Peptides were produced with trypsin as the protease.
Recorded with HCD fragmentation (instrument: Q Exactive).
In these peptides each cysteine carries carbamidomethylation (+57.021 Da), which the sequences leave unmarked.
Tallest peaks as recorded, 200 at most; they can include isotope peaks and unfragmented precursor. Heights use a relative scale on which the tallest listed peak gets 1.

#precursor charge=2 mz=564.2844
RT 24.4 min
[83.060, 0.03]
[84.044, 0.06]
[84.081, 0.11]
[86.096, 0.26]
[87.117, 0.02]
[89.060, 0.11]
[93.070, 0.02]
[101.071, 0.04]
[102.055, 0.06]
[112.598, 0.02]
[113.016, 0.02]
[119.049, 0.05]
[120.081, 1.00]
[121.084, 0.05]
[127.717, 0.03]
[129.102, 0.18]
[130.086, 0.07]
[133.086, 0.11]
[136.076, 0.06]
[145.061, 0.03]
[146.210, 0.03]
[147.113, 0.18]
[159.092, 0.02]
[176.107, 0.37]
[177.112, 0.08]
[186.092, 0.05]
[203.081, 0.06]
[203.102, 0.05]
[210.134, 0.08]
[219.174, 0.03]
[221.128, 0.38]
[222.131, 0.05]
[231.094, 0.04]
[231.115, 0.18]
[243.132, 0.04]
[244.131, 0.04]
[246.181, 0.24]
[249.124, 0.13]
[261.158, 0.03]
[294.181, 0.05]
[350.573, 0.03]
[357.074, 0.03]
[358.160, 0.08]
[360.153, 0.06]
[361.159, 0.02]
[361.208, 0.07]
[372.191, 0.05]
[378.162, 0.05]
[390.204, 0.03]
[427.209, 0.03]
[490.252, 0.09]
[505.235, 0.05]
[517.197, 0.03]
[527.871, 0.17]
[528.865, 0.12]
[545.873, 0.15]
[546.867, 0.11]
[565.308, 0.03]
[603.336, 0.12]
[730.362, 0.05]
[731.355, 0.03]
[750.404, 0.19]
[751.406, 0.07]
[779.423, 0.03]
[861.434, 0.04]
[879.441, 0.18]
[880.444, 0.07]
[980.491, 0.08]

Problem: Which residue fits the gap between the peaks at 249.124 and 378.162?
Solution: The spacing of 129.038 matches glutamate (E), whose residue mass is 129.043.

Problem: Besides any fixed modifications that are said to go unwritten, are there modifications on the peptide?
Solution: The answer is no.

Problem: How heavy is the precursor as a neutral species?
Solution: Evaluating 2 × (m/z − 1.00728) gives 1126.554 Da.

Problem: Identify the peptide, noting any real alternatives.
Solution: FTEFLEDVK (secure)

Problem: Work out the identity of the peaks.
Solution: 120.081: immonium F, 221.128: a2, 86.096: immonium L/I, 246.181: y2, 750.404: y6, 231.115: b2-18, 879.441: y7, 147.113: y1, 129.102: y1-18, 249.124: b2, 603.336: y5, 84.081: immonium K-17, 490.252: y4, 980.491: y8, 358.160: int LED, 130.086: y1-17, 361.208: y3, 880.444: y7 iso1, 751.406: y6 iso1, 102.055: immonium E, 84.044: immonium E-18, 360.153: b3-18, 378.162: b3, 372.191: int EFL-18, 222.131: a2 iso1, 121.084: immonium F iso1, 861.434: y7-18, 243.132: int LE, 390.204: int EFL, 261.158: int FL, 361.159: b3-18 iso1

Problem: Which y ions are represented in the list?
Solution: y1, y2, y3, y4, y5, y6, y7 and y8.

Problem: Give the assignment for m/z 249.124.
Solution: m/z 249.124 is b2: the first 2 residues (FT), charge 1+.

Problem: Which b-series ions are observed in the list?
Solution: b2 and b3.

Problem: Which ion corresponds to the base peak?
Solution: m/z 120.081 is labelled immonium F, which refers to the immonium ion of phenylalanine.